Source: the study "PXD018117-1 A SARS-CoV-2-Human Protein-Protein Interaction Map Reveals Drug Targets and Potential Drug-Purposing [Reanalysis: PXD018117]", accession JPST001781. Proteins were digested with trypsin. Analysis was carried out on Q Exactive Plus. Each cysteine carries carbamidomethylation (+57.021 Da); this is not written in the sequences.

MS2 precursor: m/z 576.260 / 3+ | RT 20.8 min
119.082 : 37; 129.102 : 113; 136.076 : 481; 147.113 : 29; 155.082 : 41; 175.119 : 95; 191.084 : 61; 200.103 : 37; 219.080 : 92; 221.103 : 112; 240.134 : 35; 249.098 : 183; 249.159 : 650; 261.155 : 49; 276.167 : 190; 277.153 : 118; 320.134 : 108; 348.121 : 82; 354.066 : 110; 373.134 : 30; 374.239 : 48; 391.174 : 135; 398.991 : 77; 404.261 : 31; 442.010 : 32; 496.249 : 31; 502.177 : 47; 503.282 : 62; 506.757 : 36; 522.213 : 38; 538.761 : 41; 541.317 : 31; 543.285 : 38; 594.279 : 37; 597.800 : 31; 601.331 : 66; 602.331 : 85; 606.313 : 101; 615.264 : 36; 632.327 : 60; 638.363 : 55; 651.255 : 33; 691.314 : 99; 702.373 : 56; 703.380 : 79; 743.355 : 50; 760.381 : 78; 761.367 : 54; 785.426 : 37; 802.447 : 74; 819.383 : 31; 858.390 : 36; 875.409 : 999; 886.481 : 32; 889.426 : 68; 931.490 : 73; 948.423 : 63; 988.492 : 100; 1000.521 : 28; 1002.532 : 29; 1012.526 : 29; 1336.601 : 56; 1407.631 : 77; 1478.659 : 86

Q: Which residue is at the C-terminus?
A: R, arginine.

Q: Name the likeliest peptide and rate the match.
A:
#1 [Gln->pyro-Glu]-QHAAMEKEQWNDTR, probability 99%

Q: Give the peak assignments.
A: 175.119: y1 +R; 276.167: y2 +T; 691.314: y5 +WND; 819.383: y6 +Q; 948.423: y7 +E; 538.761: y8 2+ +K; 1336.601: y10 +ME; 1407.631: y11 +A; 1478.659: y12 +A; 249.098: b2 +[Gln->pyro-Glu]-QH; 320.134: b3 +A; 391.174: b4 +A; 522.213: b5 +M; 651.255: b6 +E; 594.279: y9-H2O 2+; 221.103: a2

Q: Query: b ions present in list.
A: b2, b3, b4, b5 and b6.

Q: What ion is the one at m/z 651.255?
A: m/z 651.255 is b6: the first 6 residues (QHAAME), charge 1+.